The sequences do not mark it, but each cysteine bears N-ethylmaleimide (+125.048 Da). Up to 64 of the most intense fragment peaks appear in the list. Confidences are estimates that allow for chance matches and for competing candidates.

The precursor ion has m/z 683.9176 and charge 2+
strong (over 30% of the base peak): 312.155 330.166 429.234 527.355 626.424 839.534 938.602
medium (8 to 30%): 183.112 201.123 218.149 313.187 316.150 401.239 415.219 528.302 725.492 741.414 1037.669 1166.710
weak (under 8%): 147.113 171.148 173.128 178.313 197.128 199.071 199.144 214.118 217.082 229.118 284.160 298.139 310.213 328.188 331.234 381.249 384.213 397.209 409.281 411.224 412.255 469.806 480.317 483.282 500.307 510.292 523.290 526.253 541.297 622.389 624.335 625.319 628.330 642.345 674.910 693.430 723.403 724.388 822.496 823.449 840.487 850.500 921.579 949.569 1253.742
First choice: LSEVVNVVPVIAK
Posterior probability: 99%
Monoisotopic mass: 1365.8232 Da; Error: -1.8 ppm; Explained intensity: 94%; Bond coverage: 11 of 12; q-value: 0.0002; Residues whose order the peaks leave open: P9-V10
Ion assignments: y1 at 147.113; int(VV-CO) at 171.148; a2 at 173.128; b2-H2O at 183.112; int(VP) at 197.128; int(SE-H2O) at 199.071; int(VV) at 199.144; b2 at 201.123; int(VN) at 214.118; int(SE) at 217.082; y2 at 218.149; int(EV) at 229.118; int(SEV-H2O) at 298.139; int(PVI) at 310.213; b3-H2O at 312.155; int(VVN) at 313.187; int(SEV) at 316.150; int(EVV) at 328.188; b3 at 330.166; y3 at 331.234; int(PVIA) at 381.249; a4 at 401.239; int(VPVI) at 409.281; b4-H2O at 411.224; int(VVNV) at 412.255; int(SEVV) at 415.219; b4 at 429.234; y9++ at 469.806; a5 at 500.307; b5-H2O at 510.292; y5 at 527.355; b5 at 528.302; b6-H2O at 624.335; b6-NH3 at 625.319; y6 at 626.424; b6 at 642.345; precursor-H2O++ at 674.910; b7-H2O at 723.403; b7-NH3 at 724.388; y7 at 725.492; b7 at 741.414; b8-NH3 at 823.449; y8 at 839.534; b8 at 840.487; y9-NH3 at 921.579; y9 at 938.602; y10 at 1037.669; y11 at 1166.710; y12 at 1253.742

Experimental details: Species listed for the study: Yarrowia lipolytica and Rhodotorula toruloides. Experimental condition: strain: IFO0880; material: cells; method: label-free data-dependent acquisition, Orbitrap Fusion Lumos. Protease: trypsin. Fragment ions were generated by HCD.